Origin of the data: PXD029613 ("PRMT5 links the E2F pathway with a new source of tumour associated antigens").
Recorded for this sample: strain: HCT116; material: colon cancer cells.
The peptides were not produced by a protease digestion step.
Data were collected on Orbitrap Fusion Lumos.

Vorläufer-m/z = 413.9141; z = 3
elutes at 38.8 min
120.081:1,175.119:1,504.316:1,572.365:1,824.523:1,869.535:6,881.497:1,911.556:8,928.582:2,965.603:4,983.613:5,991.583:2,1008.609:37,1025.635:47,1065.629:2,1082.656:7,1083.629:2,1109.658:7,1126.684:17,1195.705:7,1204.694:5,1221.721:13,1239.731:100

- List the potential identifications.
  (ac)-ATPSLRGRLAR
Confidence: 99%
Also possible: n/a

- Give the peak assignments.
  175.119 y1, 572.365 y5, 928.582 y8, 1025.635 y9, 1126.684 y10, 881.497 b8, 1065.629 b10, 824.523 y7-17, 911.556 y8-17, 1008.609 y9-17, 504.316 y9-18^2, 1109.658 y10-17, 1239.731 precursor

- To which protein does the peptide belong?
  Small ribosomal subunit protein mS37 (CHCHD1, Q96BP2), residues 2 to 12.

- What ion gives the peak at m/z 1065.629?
  m/z 1065.629: b10, the first 10 residues (ATPSLRGRLA), charge 1+.

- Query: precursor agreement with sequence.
  Since the calculated m/z is 413.9142, the error works out to -0.2 ppm.